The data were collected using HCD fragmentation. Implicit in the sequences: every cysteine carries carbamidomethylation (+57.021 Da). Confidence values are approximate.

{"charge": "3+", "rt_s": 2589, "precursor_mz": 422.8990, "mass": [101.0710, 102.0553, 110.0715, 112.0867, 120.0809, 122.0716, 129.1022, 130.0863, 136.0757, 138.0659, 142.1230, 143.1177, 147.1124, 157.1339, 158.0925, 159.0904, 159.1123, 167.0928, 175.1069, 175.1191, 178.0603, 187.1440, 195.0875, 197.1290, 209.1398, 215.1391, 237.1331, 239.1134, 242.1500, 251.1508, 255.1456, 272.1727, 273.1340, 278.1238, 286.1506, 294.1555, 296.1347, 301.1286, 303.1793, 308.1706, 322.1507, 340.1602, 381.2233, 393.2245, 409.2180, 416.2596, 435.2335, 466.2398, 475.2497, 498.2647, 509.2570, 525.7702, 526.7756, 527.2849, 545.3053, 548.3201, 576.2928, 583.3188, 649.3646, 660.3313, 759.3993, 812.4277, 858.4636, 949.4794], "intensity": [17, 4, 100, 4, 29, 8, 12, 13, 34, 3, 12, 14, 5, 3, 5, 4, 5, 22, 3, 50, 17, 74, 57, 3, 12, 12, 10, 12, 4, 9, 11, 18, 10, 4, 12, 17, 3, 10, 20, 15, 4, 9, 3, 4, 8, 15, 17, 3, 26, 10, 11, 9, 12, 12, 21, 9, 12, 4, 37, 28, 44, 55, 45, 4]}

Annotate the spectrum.
101.0710 = Q immonium | 102.0553 = E immonium | 110.0715 = H immonium | 112.0867 = R-17 immonium | 158.0925 = y1-17 | 167.0928 = int. GH-28 | 175.1191 = y1 | 187.1440 = a2 | 195.0875 = int. GH | 197.1290 = b2-18 | 209.1398 = int. HV-28 | 215.1391 = b2 | 237.1331 = int. HV | 242.1500 = int. IQ | 286.1506 = y2-17 | 294.1555 = int. GHV | 303.1793 = y2 | 308.1706 = int. LGH | 322.1507 = y5-17^2 | 381.2233 = a4 | 393.2245 = int. GHVV | 409.2180 = b4 | 416.2596 = y3 | 498.2647 = y8^2 | 526.7756 = y9^2 | 527.2849 = y4-18 | 545.3053 = y4 | 583.3188 = y10^2 | 660.3313 = y5 | 759.3993 = y6 | 858.4636 = y7

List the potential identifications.
TLGHVVDEIQR
Conf.: almost certain, 99%
Likely co-fragmented peptide: ITTHYTIYPR, 3+, precursor 422.23. Ions: 272.1727 = y2 | 435.2335 = y3 | 548.3201 = y4 | 649.3646 = y5 | 812.4277 = y6